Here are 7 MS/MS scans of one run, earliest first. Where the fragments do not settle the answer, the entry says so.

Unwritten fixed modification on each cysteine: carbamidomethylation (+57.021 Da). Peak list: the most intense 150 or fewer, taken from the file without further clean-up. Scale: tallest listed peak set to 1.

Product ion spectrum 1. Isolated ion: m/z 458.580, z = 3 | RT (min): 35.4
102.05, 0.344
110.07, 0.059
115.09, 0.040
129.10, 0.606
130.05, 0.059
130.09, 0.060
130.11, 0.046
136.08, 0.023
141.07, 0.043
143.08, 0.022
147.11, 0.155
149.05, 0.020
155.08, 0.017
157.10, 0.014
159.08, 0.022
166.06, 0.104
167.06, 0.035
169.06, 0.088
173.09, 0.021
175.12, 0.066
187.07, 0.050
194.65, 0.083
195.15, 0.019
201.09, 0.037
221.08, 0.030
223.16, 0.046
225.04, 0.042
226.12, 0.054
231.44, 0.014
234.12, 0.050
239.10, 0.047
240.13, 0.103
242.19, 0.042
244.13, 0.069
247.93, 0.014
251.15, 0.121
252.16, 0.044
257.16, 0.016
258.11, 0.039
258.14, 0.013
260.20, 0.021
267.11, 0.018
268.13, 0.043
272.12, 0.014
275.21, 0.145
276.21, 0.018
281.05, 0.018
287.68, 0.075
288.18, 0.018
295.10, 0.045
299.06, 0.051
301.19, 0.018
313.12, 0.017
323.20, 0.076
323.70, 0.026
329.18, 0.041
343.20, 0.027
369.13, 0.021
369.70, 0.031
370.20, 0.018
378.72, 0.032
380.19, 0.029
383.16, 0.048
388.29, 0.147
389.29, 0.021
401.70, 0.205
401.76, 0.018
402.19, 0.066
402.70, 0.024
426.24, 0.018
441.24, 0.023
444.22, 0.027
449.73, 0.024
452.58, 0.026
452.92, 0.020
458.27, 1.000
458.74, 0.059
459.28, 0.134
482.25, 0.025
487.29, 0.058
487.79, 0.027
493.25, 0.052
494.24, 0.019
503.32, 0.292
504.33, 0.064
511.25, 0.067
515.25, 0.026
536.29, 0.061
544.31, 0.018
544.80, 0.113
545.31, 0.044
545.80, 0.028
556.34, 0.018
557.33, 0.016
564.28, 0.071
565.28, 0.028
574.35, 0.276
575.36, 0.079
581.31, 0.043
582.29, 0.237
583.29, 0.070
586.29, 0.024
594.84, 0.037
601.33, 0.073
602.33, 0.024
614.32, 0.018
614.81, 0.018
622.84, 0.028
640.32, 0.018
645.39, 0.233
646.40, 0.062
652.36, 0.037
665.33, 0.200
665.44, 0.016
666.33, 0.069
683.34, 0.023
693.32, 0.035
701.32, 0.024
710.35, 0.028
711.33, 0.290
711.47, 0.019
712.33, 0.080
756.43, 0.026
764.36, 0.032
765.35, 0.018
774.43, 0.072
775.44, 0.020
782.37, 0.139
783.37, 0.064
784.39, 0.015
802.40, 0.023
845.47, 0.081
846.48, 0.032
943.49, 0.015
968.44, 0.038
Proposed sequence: EGVN(+0.98)KAEAADIKK (prob. 99%)
Matched peaks: 102.05 [a1], 115.09 [internal-AA-CO], 129.10 [y1-H2O], 130.09 [y1-NH3], 130.11 [y1-H2O isotope], 143.08 [internal-AA], 147.11 [y1], 157.10 [internal-GV], 159.08 [a2], 169.06 [b2-H2O], 173.09 [internal-AE-CO], 187.07 [b2], 194.65 [y3²⁺], 195.15 [y3²⁺ isotope], 201.09 [internal-AE], 242.19 [internal-IK], 244.13 [internal-N(+0.98)K], 252.16 [y4²⁺], 258.11 [internal-AAD], 258.14 [a3], 268.13 [b3-H2O], 272.12 [internal-GVN(+0.98)], 275.21 [y2], 276.21 [y2 isotope], 287.68 [y5²⁺], 288.18 [y5²⁺ isotope], 323.20 [y6²⁺], 323.70 [y6²⁺ isotope], 329.18 [internal-KAE], 378.72 [y7-H2O²⁺], 383.16 [b4-H2O], 388.29 [y3], 389.29 [y3 isotope], 452.58 [precursor-H2O³⁺], 487.29 [y9²⁺], 487.79 [y9²⁺ isotope], 503.32 [y4], 504.33 [y4 isotope], 511.25 [b5-H2O], 536.29 [y10-NH3²⁺], 544.80 [y10²⁺], 556.34 [y5-H2O], 574.35 [y5], 575.36 [y5 isotope], 582.29 [b6-H2O], 583.29 [b6-H2O isotope], 622.84 [y12²⁺], 645.39 [y6], 646.40 [y6 isotope], 711.33 [b7-H2O], 712.33 [b7-H2O isotope], 756.43 [y7-H2O], 774.43 [y7], 782.37 [b8-H2O], 783.37 [b8-H2O isotope], 845.47 [y8], 846.48 [y8 isotope]

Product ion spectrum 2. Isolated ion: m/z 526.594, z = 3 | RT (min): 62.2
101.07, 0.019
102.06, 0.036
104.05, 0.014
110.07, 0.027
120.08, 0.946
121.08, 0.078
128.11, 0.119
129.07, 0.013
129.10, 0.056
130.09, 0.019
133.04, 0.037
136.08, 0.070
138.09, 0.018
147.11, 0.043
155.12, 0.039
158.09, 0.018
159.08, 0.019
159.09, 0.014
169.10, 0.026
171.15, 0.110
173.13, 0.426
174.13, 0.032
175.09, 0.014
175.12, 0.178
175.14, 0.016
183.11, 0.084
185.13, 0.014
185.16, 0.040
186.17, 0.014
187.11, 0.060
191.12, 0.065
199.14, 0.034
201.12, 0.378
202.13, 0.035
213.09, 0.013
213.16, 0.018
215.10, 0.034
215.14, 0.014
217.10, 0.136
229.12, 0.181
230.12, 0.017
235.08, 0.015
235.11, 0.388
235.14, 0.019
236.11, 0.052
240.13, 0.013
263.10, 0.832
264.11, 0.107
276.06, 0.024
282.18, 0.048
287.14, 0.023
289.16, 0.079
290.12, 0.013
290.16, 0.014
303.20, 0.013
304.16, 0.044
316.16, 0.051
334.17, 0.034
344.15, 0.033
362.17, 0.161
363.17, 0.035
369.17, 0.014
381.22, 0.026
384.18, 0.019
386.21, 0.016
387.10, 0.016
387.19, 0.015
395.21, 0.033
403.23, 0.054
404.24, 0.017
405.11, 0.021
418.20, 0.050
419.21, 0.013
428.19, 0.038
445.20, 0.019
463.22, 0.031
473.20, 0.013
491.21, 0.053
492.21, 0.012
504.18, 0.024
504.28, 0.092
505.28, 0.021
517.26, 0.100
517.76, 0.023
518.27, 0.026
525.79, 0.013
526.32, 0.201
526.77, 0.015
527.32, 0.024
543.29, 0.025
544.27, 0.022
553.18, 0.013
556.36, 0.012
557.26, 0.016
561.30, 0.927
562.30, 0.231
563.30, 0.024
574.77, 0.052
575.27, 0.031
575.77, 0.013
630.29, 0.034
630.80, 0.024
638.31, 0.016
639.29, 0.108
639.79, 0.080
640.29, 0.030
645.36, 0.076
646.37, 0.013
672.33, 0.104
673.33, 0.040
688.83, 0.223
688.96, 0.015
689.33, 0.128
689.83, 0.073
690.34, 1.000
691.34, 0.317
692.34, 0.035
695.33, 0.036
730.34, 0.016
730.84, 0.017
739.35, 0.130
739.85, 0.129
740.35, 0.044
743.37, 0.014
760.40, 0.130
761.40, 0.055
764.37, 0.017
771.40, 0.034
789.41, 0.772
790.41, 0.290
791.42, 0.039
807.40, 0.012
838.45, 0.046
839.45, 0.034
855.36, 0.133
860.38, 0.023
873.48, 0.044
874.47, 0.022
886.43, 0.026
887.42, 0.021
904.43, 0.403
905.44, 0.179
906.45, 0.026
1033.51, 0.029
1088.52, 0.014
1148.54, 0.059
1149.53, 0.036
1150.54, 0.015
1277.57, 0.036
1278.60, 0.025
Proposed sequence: VTVEDCIDKVENR at M+1 (prob. 99%)
Matched peaks: 102.06 [Imm-E], 133.04 [Imm-C(cam)], 158.09 [y1-NH3], 173.13 [a2], 174.13 [a2 isotope], 175.12 [y1], 183.11 [b2-H2O], 201.12 [b2], 202.13 [b2 isotope], 282.18 [b3-H2O], 289.16 [y2], 387.10 [internal-EDC-H2O], 405.11 [internal-EDC], 418.20 [y3], 419.21 [y3 isotope], 517.26 [y8²⁺], 517.76 [y8²⁺ isotope], 574.77 [y9²⁺], 575.27 [y9²⁺ isotope], 575.77 [y9²⁺ 2nd isotope], 630.29 [y10-H2O²⁺], 639.29 [y10²⁺], 639.79 [y10²⁺ isotope], 640.29 [y10²⁺ 2nd isotope], 645.36 [y5], 646.37 [y5 isotope], 688.83 [y11²⁺], 689.33 [y11²⁺ isotope], 689.83 [y11²⁺ 2nd isotope], 730.34 [y12-H2O²⁺], 730.84 [y12-NH3²⁺], 739.35 [y12²⁺], 739.85 [y12²⁺ isotope], 740.35 [y12²⁺ 2nd isotope], 743.37 [y6-NH3], 760.40 [y6], 761.40 [y6 isotope], 873.48 [y7], 874.47 [y7 isotope], 1033.51 [y8], 1148.54 [y9], 1149.53 [y9 isotope], 1150.54 [y9 2nd isotope], 1277.57 [y10]

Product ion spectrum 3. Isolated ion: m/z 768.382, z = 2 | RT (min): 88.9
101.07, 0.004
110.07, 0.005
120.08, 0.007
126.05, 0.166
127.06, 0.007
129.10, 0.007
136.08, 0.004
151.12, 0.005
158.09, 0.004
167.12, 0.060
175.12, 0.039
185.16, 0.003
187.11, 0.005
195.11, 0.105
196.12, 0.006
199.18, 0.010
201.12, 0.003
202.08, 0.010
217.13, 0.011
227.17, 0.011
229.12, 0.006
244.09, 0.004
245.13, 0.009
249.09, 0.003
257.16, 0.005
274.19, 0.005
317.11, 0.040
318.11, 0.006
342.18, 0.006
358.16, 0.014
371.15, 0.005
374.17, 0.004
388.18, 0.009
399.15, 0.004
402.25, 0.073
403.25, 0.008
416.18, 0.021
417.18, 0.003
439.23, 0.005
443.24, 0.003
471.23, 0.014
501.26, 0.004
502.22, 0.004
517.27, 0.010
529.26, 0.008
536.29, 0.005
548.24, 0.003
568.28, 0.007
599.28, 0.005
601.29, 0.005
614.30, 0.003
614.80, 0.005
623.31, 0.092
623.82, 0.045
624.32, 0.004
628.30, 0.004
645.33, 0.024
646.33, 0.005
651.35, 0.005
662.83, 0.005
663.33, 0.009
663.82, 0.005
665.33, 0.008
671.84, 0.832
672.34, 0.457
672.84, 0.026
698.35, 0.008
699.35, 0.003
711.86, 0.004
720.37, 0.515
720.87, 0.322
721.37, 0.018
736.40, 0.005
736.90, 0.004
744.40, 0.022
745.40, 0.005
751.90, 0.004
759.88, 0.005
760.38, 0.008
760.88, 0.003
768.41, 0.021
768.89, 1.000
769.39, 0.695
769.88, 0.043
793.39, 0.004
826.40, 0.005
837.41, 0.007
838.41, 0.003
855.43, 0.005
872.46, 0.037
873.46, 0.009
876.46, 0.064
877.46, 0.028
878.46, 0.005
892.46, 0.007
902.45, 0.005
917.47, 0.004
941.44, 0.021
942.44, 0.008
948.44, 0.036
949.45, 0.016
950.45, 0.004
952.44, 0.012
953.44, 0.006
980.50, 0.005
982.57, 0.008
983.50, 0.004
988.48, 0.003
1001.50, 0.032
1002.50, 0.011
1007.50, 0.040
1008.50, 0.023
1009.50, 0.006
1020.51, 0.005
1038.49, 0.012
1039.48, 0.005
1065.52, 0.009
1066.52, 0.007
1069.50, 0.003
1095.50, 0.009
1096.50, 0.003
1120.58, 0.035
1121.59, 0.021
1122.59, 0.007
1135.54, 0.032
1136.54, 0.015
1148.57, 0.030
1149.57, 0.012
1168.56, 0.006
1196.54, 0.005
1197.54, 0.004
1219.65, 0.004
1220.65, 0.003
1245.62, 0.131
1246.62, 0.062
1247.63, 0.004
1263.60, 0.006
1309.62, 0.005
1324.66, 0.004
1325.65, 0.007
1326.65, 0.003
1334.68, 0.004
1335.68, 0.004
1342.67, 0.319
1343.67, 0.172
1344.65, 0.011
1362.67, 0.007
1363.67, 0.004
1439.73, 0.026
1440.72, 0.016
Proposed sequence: NSDVIMPQYALER (prob. 75%) or SNDVIMPQYALER (prob. 5%)
Different peptides fit this precursor.
Matched peaks under the best match: 101.07 [Imm-Q], 136.08 [Imm-Y], 158.09 [y1-NH3], 175.12 [y1], 202.08 [b2], 317.11 [b3], 318.11 [b3 isotope], 388.18 [a4], 399.15 [b4-NH3], 416.18 [b4], 417.18 [b4 isotope], 501.26 [a5], 529.26 [b5], 651.35 [y5], 876.46 [y7], 877.46 [y7 isotope], 878.46 [y7 2nd isotope], 1007.50 [y8], 1008.50 [y8 isotope], 1009.50 [y8 2nd isotope], 1120.58 [y9], 1121.59 [y9 isotope], 1122.59 [y9 2nd isotope], 1219.65 [y10], 1220.65 [y10 isotope], 1334.68 [y11], 1335.68 [y11 isotope]

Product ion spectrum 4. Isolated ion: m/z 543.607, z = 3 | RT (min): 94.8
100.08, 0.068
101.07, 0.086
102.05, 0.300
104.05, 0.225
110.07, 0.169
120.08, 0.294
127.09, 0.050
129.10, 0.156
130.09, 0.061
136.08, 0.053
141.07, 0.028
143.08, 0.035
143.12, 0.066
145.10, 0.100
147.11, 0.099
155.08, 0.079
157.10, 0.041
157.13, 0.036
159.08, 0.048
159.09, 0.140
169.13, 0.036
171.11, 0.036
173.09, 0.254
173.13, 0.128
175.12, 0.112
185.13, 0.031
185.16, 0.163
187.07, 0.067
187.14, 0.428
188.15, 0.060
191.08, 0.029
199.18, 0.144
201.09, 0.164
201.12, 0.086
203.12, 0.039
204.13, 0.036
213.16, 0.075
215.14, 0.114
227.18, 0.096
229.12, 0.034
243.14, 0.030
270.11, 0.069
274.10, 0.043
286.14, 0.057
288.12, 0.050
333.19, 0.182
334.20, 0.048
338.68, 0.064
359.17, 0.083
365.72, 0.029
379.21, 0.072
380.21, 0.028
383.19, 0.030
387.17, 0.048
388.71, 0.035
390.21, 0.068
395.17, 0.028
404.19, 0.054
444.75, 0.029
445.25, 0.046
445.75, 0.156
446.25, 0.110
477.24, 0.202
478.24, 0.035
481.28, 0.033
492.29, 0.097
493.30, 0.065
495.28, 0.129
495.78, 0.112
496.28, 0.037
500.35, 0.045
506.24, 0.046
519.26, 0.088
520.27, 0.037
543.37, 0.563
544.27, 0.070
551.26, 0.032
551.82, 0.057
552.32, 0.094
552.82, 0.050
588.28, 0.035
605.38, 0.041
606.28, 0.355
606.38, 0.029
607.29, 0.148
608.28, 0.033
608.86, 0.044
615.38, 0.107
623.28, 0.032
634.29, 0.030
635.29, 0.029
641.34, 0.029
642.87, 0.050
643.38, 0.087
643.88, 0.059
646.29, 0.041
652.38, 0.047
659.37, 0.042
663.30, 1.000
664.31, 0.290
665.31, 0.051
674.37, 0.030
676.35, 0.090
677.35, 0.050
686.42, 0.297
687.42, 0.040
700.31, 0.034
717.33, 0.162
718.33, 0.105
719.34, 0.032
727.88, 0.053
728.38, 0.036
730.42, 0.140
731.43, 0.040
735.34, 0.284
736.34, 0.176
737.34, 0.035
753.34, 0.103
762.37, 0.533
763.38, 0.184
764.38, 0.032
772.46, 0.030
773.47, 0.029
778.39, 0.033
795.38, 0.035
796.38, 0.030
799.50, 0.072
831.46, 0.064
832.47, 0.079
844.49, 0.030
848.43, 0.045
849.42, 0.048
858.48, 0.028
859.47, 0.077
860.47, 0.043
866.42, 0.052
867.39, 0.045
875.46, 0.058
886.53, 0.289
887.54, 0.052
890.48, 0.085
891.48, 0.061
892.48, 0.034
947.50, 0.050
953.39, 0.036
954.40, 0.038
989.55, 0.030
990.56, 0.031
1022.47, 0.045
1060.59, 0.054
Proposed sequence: QAGFFTTIVGESSQR at M+1 (prob. 99%)
Matched peaks: 101.07 [a1], 102.05 [Imm-E], 120.08 [Imm-F], 175.12 [y1], 274.10 [internal-GES], 387.17 [b4-NH3], 390.21 [y3], 404.19 [b4], 477.24 [y4], 478.24 [y4 isotope], 551.26 [b5], 588.28 [y5-H2O], 606.28 [y5], 607.29 [y5 isotope], 634.29 [b6-H2O], 635.29 [b6-NH3], 646.29 [y6-NH3], 663.30 [y6], 664.31 [y6 isotope], 665.31 [y6 2nd isotope], 735.34 [b7-H2O], 736.34 [b7-H2O isotope], 737.34 [b7-H2O 2nd isotope], 753.34 [b7], 762.37 [y7], 763.38 [y7 isotope], 764.38 [y7 2nd isotope], 848.43 [b8-H2O], 849.42 [b8-NH3], 875.46 [y8], 947.50 [b9-H2O]

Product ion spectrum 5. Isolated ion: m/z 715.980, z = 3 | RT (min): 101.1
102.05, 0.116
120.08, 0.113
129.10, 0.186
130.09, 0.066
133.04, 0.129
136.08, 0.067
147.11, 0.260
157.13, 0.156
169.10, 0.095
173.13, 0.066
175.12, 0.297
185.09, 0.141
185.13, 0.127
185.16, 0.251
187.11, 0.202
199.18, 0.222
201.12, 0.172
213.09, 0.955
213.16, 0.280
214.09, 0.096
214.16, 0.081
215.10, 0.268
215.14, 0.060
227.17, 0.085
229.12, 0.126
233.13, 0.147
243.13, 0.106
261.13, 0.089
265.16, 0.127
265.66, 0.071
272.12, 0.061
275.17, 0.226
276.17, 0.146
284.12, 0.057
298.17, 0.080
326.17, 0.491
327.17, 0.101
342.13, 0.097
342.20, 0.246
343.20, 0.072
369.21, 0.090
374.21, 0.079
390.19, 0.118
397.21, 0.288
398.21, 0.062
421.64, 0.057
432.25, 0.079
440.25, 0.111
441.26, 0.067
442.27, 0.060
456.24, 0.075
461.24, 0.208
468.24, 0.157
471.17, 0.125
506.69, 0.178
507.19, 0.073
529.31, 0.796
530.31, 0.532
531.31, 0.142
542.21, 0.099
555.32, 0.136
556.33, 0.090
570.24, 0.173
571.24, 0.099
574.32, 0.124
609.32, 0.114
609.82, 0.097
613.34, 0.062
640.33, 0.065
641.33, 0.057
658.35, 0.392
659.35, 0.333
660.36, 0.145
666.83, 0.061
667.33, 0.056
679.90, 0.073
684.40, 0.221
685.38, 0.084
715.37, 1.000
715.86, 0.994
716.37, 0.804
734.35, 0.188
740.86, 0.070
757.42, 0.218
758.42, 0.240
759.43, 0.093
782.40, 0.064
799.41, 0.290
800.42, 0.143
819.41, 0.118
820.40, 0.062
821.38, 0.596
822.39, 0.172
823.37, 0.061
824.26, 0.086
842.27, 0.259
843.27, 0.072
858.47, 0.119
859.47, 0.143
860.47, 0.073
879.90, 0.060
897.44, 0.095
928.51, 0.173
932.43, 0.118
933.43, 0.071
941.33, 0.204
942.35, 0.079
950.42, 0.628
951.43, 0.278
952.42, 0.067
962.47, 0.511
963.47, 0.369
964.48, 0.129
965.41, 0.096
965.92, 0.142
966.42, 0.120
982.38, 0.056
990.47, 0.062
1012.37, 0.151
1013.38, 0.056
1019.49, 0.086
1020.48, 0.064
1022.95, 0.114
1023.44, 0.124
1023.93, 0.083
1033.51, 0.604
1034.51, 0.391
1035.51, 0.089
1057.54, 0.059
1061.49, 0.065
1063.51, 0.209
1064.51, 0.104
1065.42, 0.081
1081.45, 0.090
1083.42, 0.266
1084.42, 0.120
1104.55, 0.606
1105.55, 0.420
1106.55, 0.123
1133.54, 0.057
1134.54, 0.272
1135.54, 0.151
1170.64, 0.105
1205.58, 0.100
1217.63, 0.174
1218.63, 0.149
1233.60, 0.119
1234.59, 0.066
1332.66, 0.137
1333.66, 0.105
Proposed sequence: VDGDSESQVAAIESCIADGAK plus an aluminium ion in place of three protons (+23.958 Da), site not determined (prob. 90%)
Matched peaks: 102.05 [Imm-E], 129.10 [y1-H2O], 130.09 [y1-NH3], 133.04 [Imm-C(cam)], 147.11 [y1], 187.11 [a2], 201.12 [y2-NH3], 215.10 [b2], 272.12 [b3], 275.17 [y3], 461.24 [y5], 574.32 [y6], 734.35 [y7], 821.38 [y8], 822.39 [y8 isotope], 824.26 [b8-H2O], 842.27 [b8], 843.27 [b8 isotope], 941.33 [b9], 950.42 [y9], 951.43 [y9 isotope], 1012.37 [b10], 1013.38 [b10 isotope], 1023.93 [y20²⁺], 1063.51 [y10], 1064.51 [y10 isotope], 1083.42 [b11], 1084.42 [b11 isotope], 1134.54 [y11], 1135.54 [y11 isotope], 1205.58 [y12]

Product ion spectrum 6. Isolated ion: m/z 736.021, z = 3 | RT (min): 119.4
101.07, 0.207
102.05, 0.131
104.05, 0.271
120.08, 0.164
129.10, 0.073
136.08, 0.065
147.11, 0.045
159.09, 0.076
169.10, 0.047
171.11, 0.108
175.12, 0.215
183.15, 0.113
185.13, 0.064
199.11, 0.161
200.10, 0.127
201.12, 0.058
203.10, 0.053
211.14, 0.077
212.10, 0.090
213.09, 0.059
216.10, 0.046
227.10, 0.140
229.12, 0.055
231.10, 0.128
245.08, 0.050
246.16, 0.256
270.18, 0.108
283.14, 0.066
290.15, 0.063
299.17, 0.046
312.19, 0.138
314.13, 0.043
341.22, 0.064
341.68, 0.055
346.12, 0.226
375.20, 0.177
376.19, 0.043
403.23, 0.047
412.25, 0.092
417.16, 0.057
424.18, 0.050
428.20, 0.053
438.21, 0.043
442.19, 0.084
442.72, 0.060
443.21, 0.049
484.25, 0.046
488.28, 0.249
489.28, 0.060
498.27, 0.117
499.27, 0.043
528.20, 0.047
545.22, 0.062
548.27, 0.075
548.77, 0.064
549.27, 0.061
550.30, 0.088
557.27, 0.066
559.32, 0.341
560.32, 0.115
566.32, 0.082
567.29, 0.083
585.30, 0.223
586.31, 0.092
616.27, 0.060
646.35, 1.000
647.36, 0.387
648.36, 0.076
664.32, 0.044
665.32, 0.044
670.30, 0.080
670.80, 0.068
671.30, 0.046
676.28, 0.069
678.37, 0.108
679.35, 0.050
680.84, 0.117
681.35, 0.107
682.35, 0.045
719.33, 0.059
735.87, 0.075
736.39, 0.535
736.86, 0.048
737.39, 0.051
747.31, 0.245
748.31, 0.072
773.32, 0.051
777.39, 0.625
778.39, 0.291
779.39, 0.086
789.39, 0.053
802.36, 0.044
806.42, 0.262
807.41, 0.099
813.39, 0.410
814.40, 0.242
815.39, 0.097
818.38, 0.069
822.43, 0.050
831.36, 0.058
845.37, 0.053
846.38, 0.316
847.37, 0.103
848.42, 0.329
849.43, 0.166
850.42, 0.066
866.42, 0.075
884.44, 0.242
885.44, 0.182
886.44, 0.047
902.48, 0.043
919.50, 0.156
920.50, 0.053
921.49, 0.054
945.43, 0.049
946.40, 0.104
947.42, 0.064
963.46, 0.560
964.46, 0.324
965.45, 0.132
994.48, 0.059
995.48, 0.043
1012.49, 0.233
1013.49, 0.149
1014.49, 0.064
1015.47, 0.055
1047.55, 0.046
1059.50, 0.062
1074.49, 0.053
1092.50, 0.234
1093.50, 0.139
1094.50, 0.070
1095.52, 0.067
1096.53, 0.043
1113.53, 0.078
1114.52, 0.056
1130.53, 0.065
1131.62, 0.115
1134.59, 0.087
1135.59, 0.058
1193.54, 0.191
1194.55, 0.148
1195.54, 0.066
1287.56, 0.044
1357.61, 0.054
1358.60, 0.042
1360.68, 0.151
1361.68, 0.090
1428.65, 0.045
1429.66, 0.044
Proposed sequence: TPIWSPMAQTEDAMSALEAR at M+1 (prob. 99%)
Matched peaks: 101.07 [Imm-Q], 102.05 [Imm-E], 104.05 [Imm-M], 159.09 [Imm-W], 171.11 [a2], 175.12 [y1], 183.15 [internal-PI-CO], 185.13 [internal-AL], 199.11 [b2], 200.10 [internal-AQ], 203.10 [internal-TE-CO], 211.14 [internal-PI], 213.09 [internal-TE-H2O], 231.10 [internal-TE], 245.08 [internal-ED], 246.16 [y2], 312.19 [b3], 346.12 [internal-TED], 375.20 [y3], 417.16 [internal-TEDA], 428.20 [internal-PMAQ], 484.25 [internal-PIWS], 488.28 [y4], 489.28 [y4 isotope], 498.27 [b4], 499.27 [b4 isotope], 559.32 [y5], 560.32 [y5 isotope], 567.29 [b5-H2O], 585.30 [b5], 586.31 [b5 isotope], 646.35 [y6], 647.36 [y6 isotope], 648.36 [y6 2nd isotope], 777.39 [y7], 778.39 [y7 isotope], 779.39 [y7 2nd isotope], 802.36 [y15-NH3²⁺], 813.39 [b7], 814.40 [b7 isotope], 845.37 [y16-H2O²⁺], 848.42 [y8], 849.43 [y8 isotope], 866.42 [b8-H2O], 884.44 [b8], 885.44 [b8 isotope], 886.44 [b8 2nd isotope], 945.43 [y9-H2O], 947.42 [y17²⁺], 963.46 [y9], 964.46 [y9 isotope], 994.48 [b9-H2O], 1012.49 [b9], 1013.49 [b9 isotope], 1014.49 [b9 2nd isotope], 1074.49 [y10-H2O], 1092.50 [y10], 1093.50 [y10 isotope], 1094.50 [y10 2nd isotope], 1095.52 [b10-H2O], 1096.53 [b10-H2O isotope], 1113.53 [b10], 1114.52 [b10 isotope], 1193.54 [y11], 1194.55 [y11 isotope], 1195.54 [y11 2nd isotope], 1357.61 [b12], 1428.65 [b13], 1429.66 [b13 isotope]

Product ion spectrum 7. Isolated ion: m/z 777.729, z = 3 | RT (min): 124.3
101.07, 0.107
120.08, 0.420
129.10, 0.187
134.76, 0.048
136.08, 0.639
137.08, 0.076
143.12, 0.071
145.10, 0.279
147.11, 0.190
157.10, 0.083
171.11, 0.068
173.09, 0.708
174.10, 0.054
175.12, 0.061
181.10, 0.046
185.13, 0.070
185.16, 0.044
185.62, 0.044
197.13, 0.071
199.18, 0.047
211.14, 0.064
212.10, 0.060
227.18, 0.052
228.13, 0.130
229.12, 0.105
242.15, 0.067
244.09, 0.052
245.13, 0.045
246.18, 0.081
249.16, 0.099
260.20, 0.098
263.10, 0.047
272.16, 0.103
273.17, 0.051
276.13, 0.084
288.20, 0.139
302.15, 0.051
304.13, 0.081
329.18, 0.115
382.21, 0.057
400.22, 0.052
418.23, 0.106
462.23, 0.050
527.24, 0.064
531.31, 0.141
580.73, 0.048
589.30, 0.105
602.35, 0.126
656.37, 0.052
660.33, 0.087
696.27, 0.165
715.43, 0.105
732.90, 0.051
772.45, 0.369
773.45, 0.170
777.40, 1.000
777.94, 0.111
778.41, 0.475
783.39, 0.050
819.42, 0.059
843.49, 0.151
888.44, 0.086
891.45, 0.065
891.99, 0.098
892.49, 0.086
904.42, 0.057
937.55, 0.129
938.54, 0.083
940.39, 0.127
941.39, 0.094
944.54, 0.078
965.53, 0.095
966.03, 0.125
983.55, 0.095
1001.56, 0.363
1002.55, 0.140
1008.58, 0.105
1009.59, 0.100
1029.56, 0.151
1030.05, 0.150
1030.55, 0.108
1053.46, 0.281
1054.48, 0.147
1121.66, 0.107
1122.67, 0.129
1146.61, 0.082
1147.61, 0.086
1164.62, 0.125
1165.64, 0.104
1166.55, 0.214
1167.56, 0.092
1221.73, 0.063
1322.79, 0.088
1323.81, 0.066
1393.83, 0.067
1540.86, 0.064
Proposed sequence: VGYDM(+15.99)NPFLLYGTAGLAIGDVK at M+1 (prob. 50%) or VGYDM(+15.99)NPFLLYGTAGLALGDVK at M+1 (prob. 50%)
The I/L forms fit the peaks equally well.
Matched peaks under the best match: 120.08 [Imm-F], 129.10 [a2], 136.08 [Imm-Y], 137.08 [Imm-Y isotope], 143.12 [internal-GL-CO], 145.10 [internal-TA-CO], 147.11 [y1], 157.10 [b2], 171.11 [internal-GL], 173.09 [internal-TA], 174.10 [internal-TA isotope], 185.13 [internal-LA], 212.10 [internal-NP], 242.15 [internal-AGL], 245.13 [internal-PF], 246.18 [y2], 302.15 [b3-H2O], 400.22 [y4-H2O], 418.23 [y4], 531.31 [y5], 602.35 [y6], 696.27 [b6], 715.43 [y7], 772.45 [y8], 843.49 [y9], 940.39 [b8], 941.39 [b8 isotope], 944.54 [y10], 983.55 [y11-H2O], 1001.56 [y11], 1002.55 [y11 isotope], 1053.46 [b9], 1146.61 [y12-H2O], 1147.61 [y12-H2O isotope], 1164.62 [y12], 1166.55 [b10], 1167.56 [b10 isotope]

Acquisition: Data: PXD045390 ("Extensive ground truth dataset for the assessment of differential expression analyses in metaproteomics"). Protease for the digest: trypsin. The mass spectrometer used was Orbitrap Exploris 480, with HCD as the fragmentation method.